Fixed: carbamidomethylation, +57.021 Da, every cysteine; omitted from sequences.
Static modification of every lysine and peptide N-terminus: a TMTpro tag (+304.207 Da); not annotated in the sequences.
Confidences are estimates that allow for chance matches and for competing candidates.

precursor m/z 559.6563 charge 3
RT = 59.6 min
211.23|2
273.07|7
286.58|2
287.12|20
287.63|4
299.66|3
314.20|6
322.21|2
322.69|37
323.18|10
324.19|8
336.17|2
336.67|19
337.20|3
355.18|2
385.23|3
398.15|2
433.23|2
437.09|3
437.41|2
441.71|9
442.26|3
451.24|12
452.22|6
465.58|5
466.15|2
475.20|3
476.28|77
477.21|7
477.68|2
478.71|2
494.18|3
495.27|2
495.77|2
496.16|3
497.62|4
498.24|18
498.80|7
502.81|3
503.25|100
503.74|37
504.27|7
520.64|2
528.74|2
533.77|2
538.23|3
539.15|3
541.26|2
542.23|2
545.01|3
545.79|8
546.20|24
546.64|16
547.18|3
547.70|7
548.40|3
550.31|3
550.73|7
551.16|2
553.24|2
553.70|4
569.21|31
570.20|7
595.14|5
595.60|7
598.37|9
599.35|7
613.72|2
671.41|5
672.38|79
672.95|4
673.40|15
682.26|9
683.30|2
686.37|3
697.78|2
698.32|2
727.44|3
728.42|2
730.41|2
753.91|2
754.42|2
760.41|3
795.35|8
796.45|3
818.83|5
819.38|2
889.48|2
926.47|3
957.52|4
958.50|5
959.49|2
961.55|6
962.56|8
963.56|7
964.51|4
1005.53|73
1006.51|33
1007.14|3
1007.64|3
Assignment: GNPVPILIPCHR (confidence 99%)
Modified residues: only the fixed ones; Chemical formula: C69[13C]7H126N20[15N]2O18S; Theoretical neutral mass: 1675.9517 Da; Precursor mass error: -2.7 ppm; Explained intensity: 55%; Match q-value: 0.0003; Observed mass: 1675.947 Da
Matched peaks: 287.12 = b3 2+, 336.67 = b4 2+, 441.71 = b6 2+, 476.28 = b2, 477.21 = b2 M+1, 498.24 = b7 2+, 503.25 = y8 2+, 545.79 = b8-H2O 2+, 569.21 = y4, 570.20 = y4 M+1, 672.38 = b4, 682.26 = y5, 683.30 = y5 M+1, 795.35 = y6, 796.45 = y6 M+1, 1005.53 = y8, 1006.51 = y8 M+1

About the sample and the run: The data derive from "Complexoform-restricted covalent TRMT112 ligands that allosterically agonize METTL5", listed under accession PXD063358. Sampled organism(s): Homo sapiens. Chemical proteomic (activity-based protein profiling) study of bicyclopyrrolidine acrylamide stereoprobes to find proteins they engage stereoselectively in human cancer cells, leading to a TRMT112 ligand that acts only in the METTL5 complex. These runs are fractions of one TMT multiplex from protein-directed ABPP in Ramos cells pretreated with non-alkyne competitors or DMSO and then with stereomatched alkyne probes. Sample conditions: strain: Ramos; material: cells; extract: streptavidin enrichment of probe-labelled proteins (protein-directed ABPP); method: TMT multiplex, MS3, Orbitrap; multiplexed conditions: DMSO or competitors FWG-1A, FWG-1B, FWG-2A, FWG-2B (50 µM, 3 h) followed by alkyne probes FWG-3A, FWG-3B, FWG-4A, FWG-4B (10 µM, 1 h); fraction: 09. The digesting enzyme was trypsin. Acquired with CID fragmentation. Fragment tolerance: 0.5 m/z.